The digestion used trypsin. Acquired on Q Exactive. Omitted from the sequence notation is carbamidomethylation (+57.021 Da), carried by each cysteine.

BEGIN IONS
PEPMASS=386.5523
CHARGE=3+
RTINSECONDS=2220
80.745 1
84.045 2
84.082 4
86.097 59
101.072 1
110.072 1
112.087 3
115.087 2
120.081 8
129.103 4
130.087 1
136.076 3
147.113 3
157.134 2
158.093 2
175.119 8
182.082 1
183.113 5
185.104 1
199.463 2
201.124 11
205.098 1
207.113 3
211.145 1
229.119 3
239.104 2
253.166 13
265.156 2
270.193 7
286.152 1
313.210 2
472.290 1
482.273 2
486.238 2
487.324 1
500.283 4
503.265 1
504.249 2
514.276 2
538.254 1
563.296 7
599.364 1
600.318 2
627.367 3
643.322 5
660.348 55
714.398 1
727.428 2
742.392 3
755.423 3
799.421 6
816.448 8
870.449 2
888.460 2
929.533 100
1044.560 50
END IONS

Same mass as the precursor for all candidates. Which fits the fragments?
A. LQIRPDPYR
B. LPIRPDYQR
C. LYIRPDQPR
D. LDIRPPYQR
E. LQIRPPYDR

Candidate D, LDIRPPYQR.

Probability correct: 99%
Peak assignments:
y1 175.119
y4 563.296
y5 660.348
y6 816.448
y7 929.533
y8 1044.560
b2 229.119
y1-NH3 158.093
y2-NH3 286.152
y5-NH3 643.322
y6-NH3 799.421
y8-NH3 2+ 514.276
a2 201.124
internal IR 270.193
internal DIRP 482.273
internal PPYQ 486.238
immonium Q-NH3 84.045
immonium L/I 86.097
immonium Q 101.072
immonium R-NH3 112.087
immonium Y 136.076